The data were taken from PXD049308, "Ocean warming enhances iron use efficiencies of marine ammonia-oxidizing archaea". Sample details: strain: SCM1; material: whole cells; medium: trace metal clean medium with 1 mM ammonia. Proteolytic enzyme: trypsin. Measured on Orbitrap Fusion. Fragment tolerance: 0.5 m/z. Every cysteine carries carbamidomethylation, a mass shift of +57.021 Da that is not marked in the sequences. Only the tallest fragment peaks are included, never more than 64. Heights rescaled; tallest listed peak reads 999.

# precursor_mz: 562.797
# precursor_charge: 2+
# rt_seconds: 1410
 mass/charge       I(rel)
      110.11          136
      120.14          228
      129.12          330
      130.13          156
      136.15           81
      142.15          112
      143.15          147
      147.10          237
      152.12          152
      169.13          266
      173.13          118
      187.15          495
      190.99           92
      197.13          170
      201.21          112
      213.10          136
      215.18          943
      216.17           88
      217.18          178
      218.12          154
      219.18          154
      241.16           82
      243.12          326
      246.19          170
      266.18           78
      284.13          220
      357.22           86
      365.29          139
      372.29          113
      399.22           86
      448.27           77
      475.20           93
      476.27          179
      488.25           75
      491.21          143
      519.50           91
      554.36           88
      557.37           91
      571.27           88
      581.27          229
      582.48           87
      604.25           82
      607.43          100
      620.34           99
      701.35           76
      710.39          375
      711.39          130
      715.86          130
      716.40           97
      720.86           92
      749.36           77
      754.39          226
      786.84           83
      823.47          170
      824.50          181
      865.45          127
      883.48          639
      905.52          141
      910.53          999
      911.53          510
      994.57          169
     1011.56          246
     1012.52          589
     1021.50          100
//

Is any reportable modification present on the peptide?
No reportable modification.

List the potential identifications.
LTSLESEFAK
Confidence in the match: high

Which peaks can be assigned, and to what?
120.14 (immonium F), 129.12 (y1-H2O), 147.10 (y1), 187.15 (a2), 197.13 (b2-H2O), 201.21 (y2-NH3), 215.18 (b2), 284.13 (b3-H2O), 365.29 (y3), 476.27 (y4-H2O), 581.27 (y5), 710.39 (y6), 711.39 (y6 iso1), 823.47 (y7), 910.53 (y8), 911.53 (y8 iso1), 1011.56 (y9)